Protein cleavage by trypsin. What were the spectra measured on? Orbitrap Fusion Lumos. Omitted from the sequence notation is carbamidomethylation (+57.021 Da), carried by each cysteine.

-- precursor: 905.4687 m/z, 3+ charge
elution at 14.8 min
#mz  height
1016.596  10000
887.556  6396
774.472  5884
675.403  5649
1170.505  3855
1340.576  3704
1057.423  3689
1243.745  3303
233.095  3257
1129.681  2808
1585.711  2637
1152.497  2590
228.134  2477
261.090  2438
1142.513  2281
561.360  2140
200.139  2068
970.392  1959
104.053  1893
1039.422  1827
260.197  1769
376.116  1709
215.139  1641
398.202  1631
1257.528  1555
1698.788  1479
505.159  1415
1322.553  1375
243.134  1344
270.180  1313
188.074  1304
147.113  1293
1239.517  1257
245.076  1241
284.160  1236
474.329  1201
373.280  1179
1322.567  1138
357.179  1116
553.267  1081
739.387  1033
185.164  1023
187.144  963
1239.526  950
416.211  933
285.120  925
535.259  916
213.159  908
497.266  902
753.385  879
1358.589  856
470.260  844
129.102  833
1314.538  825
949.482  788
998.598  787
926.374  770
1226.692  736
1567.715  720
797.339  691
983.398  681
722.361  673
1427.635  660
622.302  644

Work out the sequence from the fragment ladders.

Charge 3+ and m/z 905.4687 put the neutral mass of the precursor at 2713.384 Da.

y series (read from the C-terminus; start 19.018, water plus a proton):
y1 147.113: +128.095 = K
y2 260.197: +113.084 = L/I
y3 373.280: +113.083 = L/I
y4 474.329: +101.049 = T
y5 561.360: +87.031 = S
y6 675.403: +114.043 = N
y7 774.472: +99.069 = V
y8 887.556: +113.084 = L/I
y9 1016.596: +129.040 = E
y10 1129.681: +113.085 = L/I
End of the y ladder to MH+: 1584.71 = a gap, not read here

b ladder, starting at 1.007 for a proton, read from the N-terminus:
b2 261.090: +260.083 = a gap that could be E + M
b3 376.116: +115.026 = D
b4 505.159: +129.043 = E
b(n) 970.392: +465.233 = a gap, not read here
b(n) 1057.423: +87.031 = S
b(n) 1170.505: +113.082 = L/I
b(n) 1257.528: +87.023 = S
b(n) 1358.589: +101.061 = T
b(n) 1585.711: +227.122 = a gap that could be A + R, or L/I + N, or Q + V
b(n) 1698.788: +113.077 = L/I

These singly charged ions give only part of the sequence: {260.083}DE{465.233}SLST{227.122}LELVNSTLLK. Any L could be I.

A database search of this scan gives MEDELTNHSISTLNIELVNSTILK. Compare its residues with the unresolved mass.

- ME: calculated 260.083, observed 260.083
- LTNH: calculated 465.234, observed 465.233
- LN: calculated 227.127, observed 227.122
Calculated mass 2713.384 Da; observed 2713.384 Da.

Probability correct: 99%
What each peak is: 104.053 (Imm-M), 129.102 (y1-H2O), 147.113 (y1), 185.164 (internal LV-CO), 187.144 (y3++), 200.139 (internal LN-CO), 213.159 (internal LV), 215.139 (internal LT), 228.134 (internal LN), 233.095 (a2), 243.134 (internal EL), 245.076 (internal ED), 260.197 (y2), 261.090 (b2), 357.179 (internal NIE), 373.280 (y3), 376.116 (b3), 416.211 (internal STLN), 470.260 (internal LNIE), 474.329 (y4), 505.159 (b4), 561.360 (y5), 675.403 (y6), 774.472 (y7), 887.556 (y8), 970.392 (b8), 1016.596 (y9), 1039.422 (b9-H2O), 1057.423 (b9), 1129.681 (y10), 1142.513 (a10), 1152.497 (b10-H2O), 1170.505 (b10), 1226.692 (y11-NH3), 1239.526 (b11-H2O), 1257.528 (b11), 1340.576 (b12-H2O), 1358.589 (b12), 1567.715 (b14-H2O), 1585.711 (b14), 1698.788 (b15)